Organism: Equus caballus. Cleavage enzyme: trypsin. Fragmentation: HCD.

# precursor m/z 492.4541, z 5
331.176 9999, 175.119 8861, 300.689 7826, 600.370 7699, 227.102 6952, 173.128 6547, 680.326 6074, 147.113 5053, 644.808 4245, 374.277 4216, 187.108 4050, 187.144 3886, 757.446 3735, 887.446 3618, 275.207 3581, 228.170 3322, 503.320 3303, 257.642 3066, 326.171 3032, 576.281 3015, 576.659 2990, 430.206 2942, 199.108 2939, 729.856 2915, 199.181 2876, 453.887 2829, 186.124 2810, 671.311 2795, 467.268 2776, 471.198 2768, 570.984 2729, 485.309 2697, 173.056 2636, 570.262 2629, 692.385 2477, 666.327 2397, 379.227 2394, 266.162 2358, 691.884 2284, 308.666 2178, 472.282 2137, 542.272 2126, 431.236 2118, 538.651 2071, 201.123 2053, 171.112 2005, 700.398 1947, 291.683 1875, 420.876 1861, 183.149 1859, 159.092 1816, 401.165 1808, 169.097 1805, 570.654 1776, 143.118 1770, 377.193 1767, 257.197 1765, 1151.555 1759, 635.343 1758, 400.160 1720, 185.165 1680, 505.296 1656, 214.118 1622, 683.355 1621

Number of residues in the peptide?
Residue count: 21.

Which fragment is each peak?
147.11  y1
275.21  y2
374.28  y3
503.32  y4
600.37  y5
300.69  y5++
887.45  y8
266.16  b2
542.27  b4
1151.56  b9
576.28  b9++
644.81  b10++
430.21  b10+++
680.33  b11++
453.89  b11+++
729.86  b12++
257.20  y2-H2O
485.31  y4-H2O
291.68  y5-H2O++
377.19  b3-H2O
326.17  internal PEV
400.16  internal FDH
401.17  internal LGDD
471.20  internal FDHA

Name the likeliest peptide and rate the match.
HKEFFSLFDHAVLGDDPEVKK
Match confidence: very strong

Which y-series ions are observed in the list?
y1, y2, y3, y4, y5 and y8.

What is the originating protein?
Pseudouridine 5'-phosphatase (PUDP, F6Q1R8), residues 130 to 150.

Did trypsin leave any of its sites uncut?
Yes, 2; the enzyme did not cut after K2 and K20.

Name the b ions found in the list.
b2, b4, b9, b10, b11 and b12.